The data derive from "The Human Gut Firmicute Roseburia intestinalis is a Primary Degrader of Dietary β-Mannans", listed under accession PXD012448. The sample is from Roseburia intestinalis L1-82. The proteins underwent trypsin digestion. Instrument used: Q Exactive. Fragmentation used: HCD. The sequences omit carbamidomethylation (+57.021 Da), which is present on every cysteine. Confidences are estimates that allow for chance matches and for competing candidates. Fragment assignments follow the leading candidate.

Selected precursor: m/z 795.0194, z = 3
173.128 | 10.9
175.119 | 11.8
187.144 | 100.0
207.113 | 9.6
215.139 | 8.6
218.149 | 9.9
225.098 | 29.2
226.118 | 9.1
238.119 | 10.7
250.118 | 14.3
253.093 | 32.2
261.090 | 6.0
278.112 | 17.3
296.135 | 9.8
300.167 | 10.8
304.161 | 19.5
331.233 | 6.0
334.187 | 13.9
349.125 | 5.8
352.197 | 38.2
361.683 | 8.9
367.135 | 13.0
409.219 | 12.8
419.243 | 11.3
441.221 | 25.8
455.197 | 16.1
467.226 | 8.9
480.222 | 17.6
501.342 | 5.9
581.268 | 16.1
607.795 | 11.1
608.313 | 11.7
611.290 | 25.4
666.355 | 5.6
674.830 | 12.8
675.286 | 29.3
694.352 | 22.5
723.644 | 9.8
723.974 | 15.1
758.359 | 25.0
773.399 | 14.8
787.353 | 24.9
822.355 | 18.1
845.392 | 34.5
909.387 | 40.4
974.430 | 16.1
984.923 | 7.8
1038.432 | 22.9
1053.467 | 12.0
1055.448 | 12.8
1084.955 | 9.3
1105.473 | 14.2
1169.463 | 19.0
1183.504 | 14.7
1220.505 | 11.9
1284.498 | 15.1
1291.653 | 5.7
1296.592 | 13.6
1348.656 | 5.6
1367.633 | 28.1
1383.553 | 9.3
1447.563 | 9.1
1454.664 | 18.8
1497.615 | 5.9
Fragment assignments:
y2 304.161
y3 441.221
y5 675.286
y6 822.355
y7 909.387
y7²⁺ 455.197
y8 1038.432
y9 1169.463
y10 1284.498
y11 1447.563
y17²⁺ 1084.955
y17³⁺ 723.644
b2 215.139
b3 352.197
b4 467.226
b5 581.268
b6 694.352
b10²⁺ 607.795
y5-CH4SO 611.290
y6-CH4SO 758.359
y7-CH4SO 845.392
y8-CH4SO 974.430
y9-CH4SO 1105.473
y10-CH4SO 1220.505
y11-CH4SO 1383.553
y12-CH4SO 1497.615
b3-H2O 334.187
a2 187.144
a6 666.355
int. HD-CO 225.098
int. NY-CO 250.118
int. HD 253.093
int. ME 261.090
int. NY 278.112
int. HDN 367.135
int. IHDN 480.222
y17³⁺ M+1 723.974
Proposed sequence: TIHDNLKNYDMESFSM[Oxidation]HRE
Conf.: confident
Alternative assignments: none in contention
Modifications: oxidation on M16; Molecular formula: C100H151N29O35S2; Monoisotopic mass: 2382.0369 Da; Intensity explained: 70%; Backbone bonds with an ion: 14 of 18; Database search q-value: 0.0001